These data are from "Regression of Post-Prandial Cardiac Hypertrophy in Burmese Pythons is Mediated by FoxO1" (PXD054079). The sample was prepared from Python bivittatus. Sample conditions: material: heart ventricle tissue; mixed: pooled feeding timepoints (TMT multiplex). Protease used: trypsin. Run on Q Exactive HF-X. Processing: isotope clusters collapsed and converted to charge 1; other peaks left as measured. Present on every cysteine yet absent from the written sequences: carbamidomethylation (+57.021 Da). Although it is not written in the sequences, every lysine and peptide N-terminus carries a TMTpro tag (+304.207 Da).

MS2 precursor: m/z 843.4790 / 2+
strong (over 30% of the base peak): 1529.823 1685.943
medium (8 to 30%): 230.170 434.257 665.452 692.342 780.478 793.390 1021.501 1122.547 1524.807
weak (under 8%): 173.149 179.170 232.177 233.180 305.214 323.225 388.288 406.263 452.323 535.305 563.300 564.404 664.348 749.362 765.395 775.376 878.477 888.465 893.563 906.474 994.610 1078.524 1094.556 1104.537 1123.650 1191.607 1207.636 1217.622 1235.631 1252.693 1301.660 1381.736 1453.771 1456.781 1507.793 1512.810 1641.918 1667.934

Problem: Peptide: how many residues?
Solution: Its length is 9 residues.

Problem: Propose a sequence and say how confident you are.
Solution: EEETLDTIK
Reliability: 0.99

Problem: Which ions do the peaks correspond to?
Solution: [(305.21, "cleaved tag"), (406.26, "a1"), (434.26, "b1"), (535.31, "a2"), (563.30, "b2"), (564.40, "y2"), (664.35, "a3"), (665.45, "y3"), (692.34, "b3"), (765.40, "a4"), (775.38, "b4-18"), (780.48, "y4"), (793.39, "b4"), (878.48, "a5"), (888.47, "b5-18"), (893.56, "y5"), (906.47, "b5"), (994.61, "y6"), (1021.50, "b6"), (1094.56, "a7"), (1104.54, "b7-18"), (1122.55, "b7"), (1123.65, "y7"), (1207.64, "a8"), (1217.62, "b8-18"), (1235.63, "b8"), (1252.69, "y8"), (1685.94, "precursor")]